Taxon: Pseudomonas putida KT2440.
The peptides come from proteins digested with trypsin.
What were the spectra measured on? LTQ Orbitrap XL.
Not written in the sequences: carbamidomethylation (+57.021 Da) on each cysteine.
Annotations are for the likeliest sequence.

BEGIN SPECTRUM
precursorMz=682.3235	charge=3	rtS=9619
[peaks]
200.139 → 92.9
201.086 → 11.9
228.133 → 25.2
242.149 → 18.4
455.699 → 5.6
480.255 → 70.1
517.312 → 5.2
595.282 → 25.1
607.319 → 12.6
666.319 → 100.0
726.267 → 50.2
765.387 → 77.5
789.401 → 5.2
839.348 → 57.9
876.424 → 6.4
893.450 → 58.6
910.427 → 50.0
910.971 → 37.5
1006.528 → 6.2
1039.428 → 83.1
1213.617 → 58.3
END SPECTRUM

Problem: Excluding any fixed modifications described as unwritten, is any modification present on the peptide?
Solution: No, none.

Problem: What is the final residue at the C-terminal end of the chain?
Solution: That is arginine (R).

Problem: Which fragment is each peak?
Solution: y4 at 480.26, y5 at 595.28, y6 at 666.32, y7 at 765.39, y8 at 893.45, y9 at 1006.53, b7 at 726.27, b8 at 839.35, b9^2+ at 455.70, b10 at 1039.43, y8-NH3 at 876.42, y17-NH3^2+ at 910.43, internal QV-CO at 200.14, internal AE at 201.09, internal QV at 228.13, internal LQ at 242.15

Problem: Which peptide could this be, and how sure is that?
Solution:
* AHASDDELAELQVADFGTR (0.99)

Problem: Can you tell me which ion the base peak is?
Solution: The m/z 666.319 peak is y6, meaning the last 6 residues (ADFGTR), charge 1+.